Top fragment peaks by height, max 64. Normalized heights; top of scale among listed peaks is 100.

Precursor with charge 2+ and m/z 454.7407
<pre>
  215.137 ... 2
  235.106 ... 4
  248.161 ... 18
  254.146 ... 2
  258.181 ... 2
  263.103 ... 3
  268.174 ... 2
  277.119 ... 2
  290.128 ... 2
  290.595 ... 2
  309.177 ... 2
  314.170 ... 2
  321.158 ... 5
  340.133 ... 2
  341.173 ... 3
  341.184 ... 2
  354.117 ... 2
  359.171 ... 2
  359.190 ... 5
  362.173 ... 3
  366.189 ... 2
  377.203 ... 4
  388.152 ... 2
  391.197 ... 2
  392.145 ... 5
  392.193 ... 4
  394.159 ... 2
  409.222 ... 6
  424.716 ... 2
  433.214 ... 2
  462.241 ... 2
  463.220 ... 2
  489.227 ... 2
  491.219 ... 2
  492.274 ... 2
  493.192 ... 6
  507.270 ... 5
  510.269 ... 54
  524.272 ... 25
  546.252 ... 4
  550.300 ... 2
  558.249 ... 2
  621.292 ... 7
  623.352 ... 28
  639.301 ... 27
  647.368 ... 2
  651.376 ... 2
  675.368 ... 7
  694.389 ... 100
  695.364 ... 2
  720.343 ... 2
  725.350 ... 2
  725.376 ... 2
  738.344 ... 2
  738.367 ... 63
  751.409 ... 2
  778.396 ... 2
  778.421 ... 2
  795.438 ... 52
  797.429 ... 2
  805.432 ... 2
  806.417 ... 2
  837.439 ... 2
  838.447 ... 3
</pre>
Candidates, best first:
  AVVDFETK, probability 0.99
PTMs: none | Formula: C41H65N9O14 | Theoretical neutral mass: 907.4651 Da | Mass error: +1.9 ppm | Bond coverage: 6 of 7 | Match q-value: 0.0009 | Protein match: Zinc metalloprotease (CCNA_03619, A0A0H3CCN8) | Residues: 253-260
Identified fragments:
y2	248.161
internal VVD	314.170
y3-H2O	359.190
internal VDF	362.173
y3	377.203
internal DFE	392.145
internal DFET	493.192
y4	524.272
y5-H2O	621.292
y5	639.301
y6	738.367
y7	837.439
y7 M+1	838.447
Probable second peptide in the scan: LTAITAYR/2 at m/z 454.76, with b2 215.137, y3 409.222, y4 510.269, y5 623.352, y6 694.389, y7 795.438

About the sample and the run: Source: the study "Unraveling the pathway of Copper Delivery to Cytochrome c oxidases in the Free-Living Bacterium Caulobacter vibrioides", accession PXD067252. The material is from Caulobacter vibrioides NA1000. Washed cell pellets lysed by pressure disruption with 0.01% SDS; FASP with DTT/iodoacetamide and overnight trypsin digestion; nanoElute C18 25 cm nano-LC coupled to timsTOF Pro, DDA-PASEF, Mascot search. Experimental condition: strain: NA1000; material: whole cells. Protein digestion was performed with trypsin. Source instrument: timsTOF Pro.